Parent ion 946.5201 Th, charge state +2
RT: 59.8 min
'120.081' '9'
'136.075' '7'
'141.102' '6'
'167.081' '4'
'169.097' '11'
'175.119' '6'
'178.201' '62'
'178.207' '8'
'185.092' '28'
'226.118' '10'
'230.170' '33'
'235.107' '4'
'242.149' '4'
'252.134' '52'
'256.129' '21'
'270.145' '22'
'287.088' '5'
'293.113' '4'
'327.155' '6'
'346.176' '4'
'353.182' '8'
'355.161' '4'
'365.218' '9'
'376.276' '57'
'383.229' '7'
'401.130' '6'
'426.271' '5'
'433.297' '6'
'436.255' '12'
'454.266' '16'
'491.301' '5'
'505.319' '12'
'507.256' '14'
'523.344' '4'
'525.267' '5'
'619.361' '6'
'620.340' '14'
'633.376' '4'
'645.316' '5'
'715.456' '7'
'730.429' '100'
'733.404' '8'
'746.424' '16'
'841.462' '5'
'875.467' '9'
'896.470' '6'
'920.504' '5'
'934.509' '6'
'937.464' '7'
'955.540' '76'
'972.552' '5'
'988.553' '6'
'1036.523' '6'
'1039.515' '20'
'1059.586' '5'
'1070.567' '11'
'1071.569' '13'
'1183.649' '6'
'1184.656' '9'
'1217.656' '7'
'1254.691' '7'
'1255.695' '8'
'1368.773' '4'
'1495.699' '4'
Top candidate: [+42.0106]-AAAPATLALDPQPQEK[+229.1629]
Confidence: secure
Modified residues: acetylation on the N-terminus and a TMT 6/10/11-plex tag on K16 | Elemental formula: C81[13C]4H139N20[15N]O27 | Theoretical neutral mass: 1891.0254 Da | Bond coverage: 12 of 15 | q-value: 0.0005 | Protein's organism: Mus musculus | Neutral mass: 1891.026 Da | Stretches of unproven order: A1-A2, A5-T6, P11-Q12
Ion assignments: {"376.276": "y1", "505.319": "y2", "633.376": "y3", "730.429": "y4", "955.540": "y6", "1070.567": "y7", "1183.649": "y8", "1254.691": "y9", "185.092": "b2", "256.129": "b3", "353.182": "b4", "525.267": "b6", "841.462": "y5-17", "167.081": "b2-18", "507.256": "b6-18", "620.340": "b7-18", "141.102": "internal AP-28", "169.097": "internal AP", "226.118": "internal PQ", "252.134": "internal PAT-18", "270.145": "internal PAT", "355.161": "internal PQE", "383.229": "internal PATL", "454.266": "internal PATLA", "230.170": "cleaved tag", "1071.569": "y7 M+1", "1184.656": "y8 M+1", "1255.695": "y9 M+1"}

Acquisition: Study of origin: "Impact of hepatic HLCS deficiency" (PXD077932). Taxon: Mus musculus. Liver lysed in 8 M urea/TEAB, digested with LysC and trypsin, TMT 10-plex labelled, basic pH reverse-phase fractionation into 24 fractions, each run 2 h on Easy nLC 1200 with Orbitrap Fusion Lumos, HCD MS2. The sample: run type: fraction series; material: liver; genotype: Hlcs floxed; time: 24 h fasted; tmt mix: eGFP-injected control and iCre-injected Hlcs liver knockout; fraction: 22. The enzyme used for digestion was trypsin. Instrument: Orbitrap Fusion Lumos (fragmentation by HCD).